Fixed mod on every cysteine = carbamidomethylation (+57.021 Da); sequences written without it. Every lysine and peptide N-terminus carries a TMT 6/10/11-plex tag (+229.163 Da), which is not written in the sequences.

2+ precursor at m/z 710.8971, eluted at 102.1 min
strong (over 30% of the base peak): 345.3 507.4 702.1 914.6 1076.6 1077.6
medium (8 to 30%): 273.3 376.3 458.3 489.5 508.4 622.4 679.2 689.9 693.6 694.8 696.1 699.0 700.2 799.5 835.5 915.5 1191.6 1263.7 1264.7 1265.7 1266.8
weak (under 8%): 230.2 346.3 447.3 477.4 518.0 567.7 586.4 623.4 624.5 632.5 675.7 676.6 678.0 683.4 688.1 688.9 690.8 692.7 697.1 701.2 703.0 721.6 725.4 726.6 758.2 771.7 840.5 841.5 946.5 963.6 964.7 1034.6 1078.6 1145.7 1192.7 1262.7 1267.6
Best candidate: N(deam)LQNVDMK
Posterior probability: 99%
PTMs: deamidation on N1; Formula: C55[13C]8H107N13[15N]2O19S; Calculated monoisotopic mass: 1419.7797 Da; Error: -0.1 ppm; Backbone bonds with an ion: 7 of 7; Species: Homo sapiens
Peaks accounted for: 376.3 y1 +K, 507.4 y2 +M, 622.4 y3 +D, 721.6 y4 +V, 835.5 y5 +N, 963.6 y6 +Q, 1076.6 y7 +L, 345.3 b1 +N(deam), 458.3 b2 +L, 586.4 b3 +Q, 799.5 b5 +NV, 914.6 b6 +D, 946.5 y6-NH3, 683.4 b4-NH3, 702.1 precursor-H2O++, 508.4 y2 13C, 623.4 y3 13C, 915.5 b6 13C, 1077.6 y7 13C

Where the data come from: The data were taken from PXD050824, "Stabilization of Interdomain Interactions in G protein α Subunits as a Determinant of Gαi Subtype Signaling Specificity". Derived from Homo sapiens. On-bead tryptic digestion of proximity-labeled proteins, TMT 11-plex labeling, high-pH reversed-phase fractionation into eight fractions; nanoLC C18 50 cm, Orbitrap Fusion with multinotch SPS-MS3 quantitation. Protease: trypsin. The instrument in this experiment was Orbitrap Fusion; ions were fragmented by CID. Expect fragment mass errors of up to 0.5 m/z.